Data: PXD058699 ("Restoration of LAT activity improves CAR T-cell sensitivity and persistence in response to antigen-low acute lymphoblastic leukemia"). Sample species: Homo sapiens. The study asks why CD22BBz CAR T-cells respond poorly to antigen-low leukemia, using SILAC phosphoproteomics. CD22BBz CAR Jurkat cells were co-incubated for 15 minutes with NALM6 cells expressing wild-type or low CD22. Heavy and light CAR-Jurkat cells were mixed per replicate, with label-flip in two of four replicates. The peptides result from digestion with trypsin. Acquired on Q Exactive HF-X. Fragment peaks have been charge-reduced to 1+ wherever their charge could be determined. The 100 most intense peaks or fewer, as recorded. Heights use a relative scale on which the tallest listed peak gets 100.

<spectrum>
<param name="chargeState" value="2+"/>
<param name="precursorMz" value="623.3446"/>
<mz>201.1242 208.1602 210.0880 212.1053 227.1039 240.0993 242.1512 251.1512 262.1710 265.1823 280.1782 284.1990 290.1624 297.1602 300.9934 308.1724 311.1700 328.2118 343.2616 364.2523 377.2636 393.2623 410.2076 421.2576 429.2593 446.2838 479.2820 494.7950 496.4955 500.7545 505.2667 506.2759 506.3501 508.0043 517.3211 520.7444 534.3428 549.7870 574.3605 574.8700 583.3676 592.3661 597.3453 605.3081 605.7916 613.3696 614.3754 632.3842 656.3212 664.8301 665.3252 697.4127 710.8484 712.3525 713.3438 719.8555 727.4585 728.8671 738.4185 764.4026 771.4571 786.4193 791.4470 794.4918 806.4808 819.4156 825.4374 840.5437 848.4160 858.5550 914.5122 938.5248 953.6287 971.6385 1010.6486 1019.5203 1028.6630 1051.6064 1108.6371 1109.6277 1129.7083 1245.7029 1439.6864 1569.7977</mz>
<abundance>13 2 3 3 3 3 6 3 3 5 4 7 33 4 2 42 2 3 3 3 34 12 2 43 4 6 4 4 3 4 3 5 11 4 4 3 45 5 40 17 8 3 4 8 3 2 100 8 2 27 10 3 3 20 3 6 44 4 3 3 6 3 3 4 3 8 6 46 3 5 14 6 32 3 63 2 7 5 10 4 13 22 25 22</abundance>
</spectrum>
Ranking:
  HGLLLPAS(ph)PVR(+6) | secure, 99%
Mods: phosphorylation on S8 and a heavy SILAC label on R11 | Calculated mass: 1244.6738 Da | Mass error: +0.7 ppm | Cleavages seen: 6 of 10 | From protein: PPP2R1A-PPP2R2A-interacting phosphatase regulator 1 (PABIR1, Q96E09) | Location: 69-79 | Taxon: Homo sapiens
Identified fragments:
280.1782  a3
284.1990  internal GLL
290.1624  b3-H2O
308.1724  b3
377.2636  y3
393.2623  a4
421.2576  b4
446.2838  y4-H3PO4
506.3501  a5
517.3211  y5-H3PO4
534.3428  b5
574.3605  precursor-H3PO4++
614.3754  y6-H3PO4
712.3525  y6
727.4585  y7-H3PO4
771.4571  b8-H3PO4
825.4374  y7
840.5437  y8-H3PO4
938.5248  y8
953.6287  y9-H3PO4
1010.6486  y10-H3PO4
1051.6064  y9
1108.6371  y10